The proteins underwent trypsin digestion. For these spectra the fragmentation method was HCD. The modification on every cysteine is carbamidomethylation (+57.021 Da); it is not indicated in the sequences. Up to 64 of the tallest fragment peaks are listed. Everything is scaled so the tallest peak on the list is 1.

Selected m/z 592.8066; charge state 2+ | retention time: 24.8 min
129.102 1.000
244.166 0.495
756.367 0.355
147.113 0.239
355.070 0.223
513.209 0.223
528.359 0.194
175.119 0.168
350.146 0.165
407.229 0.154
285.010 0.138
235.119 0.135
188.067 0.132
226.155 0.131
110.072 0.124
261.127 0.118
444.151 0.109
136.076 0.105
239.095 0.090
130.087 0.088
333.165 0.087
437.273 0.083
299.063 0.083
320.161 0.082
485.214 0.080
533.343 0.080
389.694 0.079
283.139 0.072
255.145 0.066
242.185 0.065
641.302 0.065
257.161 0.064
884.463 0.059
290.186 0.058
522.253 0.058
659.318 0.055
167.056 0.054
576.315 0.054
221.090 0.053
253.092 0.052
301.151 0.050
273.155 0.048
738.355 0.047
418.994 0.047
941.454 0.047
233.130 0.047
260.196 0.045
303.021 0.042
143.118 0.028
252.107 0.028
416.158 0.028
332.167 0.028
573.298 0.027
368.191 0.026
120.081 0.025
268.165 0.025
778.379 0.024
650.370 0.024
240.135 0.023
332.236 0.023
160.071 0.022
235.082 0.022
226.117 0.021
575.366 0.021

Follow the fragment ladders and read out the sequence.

The neutral mass calculated from the precursor m/z 592.8066 and charge 2+ is 1183.599 Da.

Here is the y series, read from the C-terminus and starting from water plus a proton (19.018):
y1 147.113: +128.095 = K
y2 244.166: +97.053 = P
y3 407.229: +163.063 = Y
y4 522.253: +115.024 = D
y5 659.318: +137.065 = H
y6 756.367: +97.049 = P
y7 884.463: +128.096 = K
The whole peptide (MH+) lies 300.14 above the last y ion, matching a stretch that the mass alone does not identify

b series, N-terminal end first, starting from the mass of a proton (1.007):
b ion 188.067: +187.060 = a stretch that the mass alone does not identify
b ion 301.151: +113.084 = L/I
b ion 778.379: +477.228 = a stretch that the mass alone does not identify
b ion 941.454: +163.075 = Y
Beyond the last b ion, up to the whole peptide (MH+, less water): 225.14 = a gap that may be K + P (this step gives no order)

That gives {187.060}LKPHDYPK; these steps do not settle the rest. Each L may be isoleucine.

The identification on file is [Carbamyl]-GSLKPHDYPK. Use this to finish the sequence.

[Carbamyl]-GS weighs 187.059, for the gap of 187.060.
Total: 1183.599 Da calculated, 1183.599 Da from the precursor.

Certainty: 99%
Identified fragments: y1-H2O 129.102, y2 244.166, y6 756.367, y1 147.113, internal PHDY 513.209, internal PHD 350.146, y3 407.229, b2 188.067, y2-H2O 226.155, imm H 110.072, imm Y 136.076, y1-NH3 130.087, b7(2+) 389.694, b3-H2O 283.139, y5-H2O 641.302, y7 884.463, y4 522.253, y5 659.318, b3 301.151, a3 273.155, y6-H2O 738.355, b8 941.454, internal HDY 416.158, b7 778.379, a2 160.071